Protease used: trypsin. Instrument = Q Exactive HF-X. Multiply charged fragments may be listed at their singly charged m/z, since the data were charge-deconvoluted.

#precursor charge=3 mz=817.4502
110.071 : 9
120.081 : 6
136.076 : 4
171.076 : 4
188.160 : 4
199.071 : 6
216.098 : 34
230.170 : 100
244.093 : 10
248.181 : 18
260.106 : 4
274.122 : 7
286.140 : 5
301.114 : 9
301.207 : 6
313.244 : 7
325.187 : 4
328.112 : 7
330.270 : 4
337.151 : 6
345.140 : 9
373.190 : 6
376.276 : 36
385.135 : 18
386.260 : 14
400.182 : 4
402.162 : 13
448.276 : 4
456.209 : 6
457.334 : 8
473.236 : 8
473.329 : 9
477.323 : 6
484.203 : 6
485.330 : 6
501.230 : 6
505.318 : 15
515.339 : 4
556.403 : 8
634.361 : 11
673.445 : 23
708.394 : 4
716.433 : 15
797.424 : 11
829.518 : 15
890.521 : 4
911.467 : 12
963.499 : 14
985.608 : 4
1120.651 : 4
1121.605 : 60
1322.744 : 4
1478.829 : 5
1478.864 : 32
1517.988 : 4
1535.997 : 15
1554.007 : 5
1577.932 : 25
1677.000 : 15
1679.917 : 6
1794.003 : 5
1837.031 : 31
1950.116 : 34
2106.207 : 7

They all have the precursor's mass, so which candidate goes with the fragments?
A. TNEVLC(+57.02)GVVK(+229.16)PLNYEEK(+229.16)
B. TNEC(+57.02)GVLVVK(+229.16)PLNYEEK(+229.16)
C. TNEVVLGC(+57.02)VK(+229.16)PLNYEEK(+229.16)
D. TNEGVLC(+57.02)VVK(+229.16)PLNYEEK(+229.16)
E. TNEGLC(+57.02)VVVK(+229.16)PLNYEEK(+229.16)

Answer: D (TNEGVLC(+57.02)VVK(+229.16)PLNYEEK(+229.16)). Matched b and y ions per candidate: 12 for A, 12 for B, 11 for C, 16 for D and 13 for E.

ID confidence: 99%
Identified fragments:
mz,ion
136.076,immonium Y
199.071,b2-NH3
216.098,b2
230.170,whole tag
244.093,internal NE
260.106,internal C(+57.02)V
274.122,internal LC(+57.02)
286.140,internal EGV
301.114,internal NEG
325.187,internal PLN
328.112,b3-NH3
345.140,b3
373.190,internal VLC(+57.02)
376.276,y1
385.135,b4-NH3
400.182,internal NEGV
402.162,b4
457.334,internal VK(+229.16)
473.236,a5
484.203,b5-NH3
501.230,b5
505.318,y2
556.403,internal VVK(+229.16)
634.361,y3
716.433,internal C(+57.02)VVK(+229.16)
797.424,y4
911.467,y5
1121.605,y7
1478.864,y8
1577.932,y9
1677.000,y10
1837.031,y11
1950.116,y12
2106.207,y14